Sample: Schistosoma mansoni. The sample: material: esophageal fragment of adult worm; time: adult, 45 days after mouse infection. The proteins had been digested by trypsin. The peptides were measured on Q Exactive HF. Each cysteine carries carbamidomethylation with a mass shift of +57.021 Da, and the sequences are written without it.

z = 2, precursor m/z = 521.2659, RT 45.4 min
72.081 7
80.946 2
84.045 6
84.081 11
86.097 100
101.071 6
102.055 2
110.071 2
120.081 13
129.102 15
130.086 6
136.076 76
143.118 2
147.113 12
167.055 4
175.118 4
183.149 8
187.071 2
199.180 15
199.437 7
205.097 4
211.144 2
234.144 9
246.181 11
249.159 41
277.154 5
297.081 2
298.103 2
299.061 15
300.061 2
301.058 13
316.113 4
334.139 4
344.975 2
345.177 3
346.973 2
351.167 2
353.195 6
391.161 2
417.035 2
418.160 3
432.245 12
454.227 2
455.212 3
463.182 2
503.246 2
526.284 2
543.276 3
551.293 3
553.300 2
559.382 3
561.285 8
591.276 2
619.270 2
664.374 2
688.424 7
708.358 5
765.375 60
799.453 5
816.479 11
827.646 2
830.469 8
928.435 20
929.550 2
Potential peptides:
1) LYGFEGEVK (confidence 99%)
PTMs: none; Precursor error: -0.6 ppm; Precursor neutral mass: 1040.517 Da
Annotation: 147.11: y1, 246.18: y2, 432.25: y4, 561.29: y5, 708.36: y6, 765.38: y7, 928.44: y8, 277.15: b2, 129.10: y1-H2O, 130.09: y1-NH3, 543.28: y5-H2O, 249.16: a2, 187.07: int EG, 205.10: int GF, 298.10: int EGE-H2O, 316.11: int EGE, 334.14: int GFE, 391.16: int GFEG, 463.18: int FEGE, 72.08: imm(V), 84.05: imm(E-H2O), 84.08: imm(K-NH3), 86.10: imm(L/I), 102.06: imm(E), 120.08: imm(F), 136.08: imm(Y)